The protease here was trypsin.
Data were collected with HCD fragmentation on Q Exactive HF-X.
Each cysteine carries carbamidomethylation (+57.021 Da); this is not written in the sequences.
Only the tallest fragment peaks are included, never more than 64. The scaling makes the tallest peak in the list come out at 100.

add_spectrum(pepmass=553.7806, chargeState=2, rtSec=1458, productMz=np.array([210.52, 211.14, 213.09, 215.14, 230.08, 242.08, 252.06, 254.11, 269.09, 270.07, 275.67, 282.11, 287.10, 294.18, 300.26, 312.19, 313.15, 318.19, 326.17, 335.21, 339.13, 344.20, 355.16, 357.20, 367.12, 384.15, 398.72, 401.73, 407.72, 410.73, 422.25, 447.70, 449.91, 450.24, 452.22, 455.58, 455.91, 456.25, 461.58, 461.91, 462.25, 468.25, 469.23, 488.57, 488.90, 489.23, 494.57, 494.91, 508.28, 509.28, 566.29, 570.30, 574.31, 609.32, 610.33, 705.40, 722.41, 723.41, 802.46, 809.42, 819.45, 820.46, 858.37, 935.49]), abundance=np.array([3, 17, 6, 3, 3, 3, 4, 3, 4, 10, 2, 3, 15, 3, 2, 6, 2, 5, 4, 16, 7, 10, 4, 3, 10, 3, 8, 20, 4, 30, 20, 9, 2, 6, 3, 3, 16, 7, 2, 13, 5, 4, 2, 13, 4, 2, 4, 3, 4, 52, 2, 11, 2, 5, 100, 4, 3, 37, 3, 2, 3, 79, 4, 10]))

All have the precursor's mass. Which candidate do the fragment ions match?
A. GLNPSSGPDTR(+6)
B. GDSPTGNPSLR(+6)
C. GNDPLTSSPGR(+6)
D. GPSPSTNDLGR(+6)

Answer: C
b and y ions matched in the spectrum: 1 for A, 0 for B, 11 for C and 0 for D.

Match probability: 99%
Labelled peaks: 335.21 y3 | 422.25 y4 | 509.28 y5 | 610.33 y6 | 723.41 y7 | 820.46 y8 | 410.73 y8(2+) | 935.49 y9 | 468.25 y9(2+) | 287.10 b3 | 384.15 b4 | 318.19 y3-17 | 705.40 y7-18 | 802.46 y8-18 | 401.73 y8-18(2+) | 269.09 b3-18 | 270.07 b3-17 | 367.12 b4-17 | 211.14 PL internal | 213.09 DP internal | 215.14 LT internal | 230.08 ND internal | 294.18 PLT-18 internal | 312.19 PLT internal | 326.17 DPL internal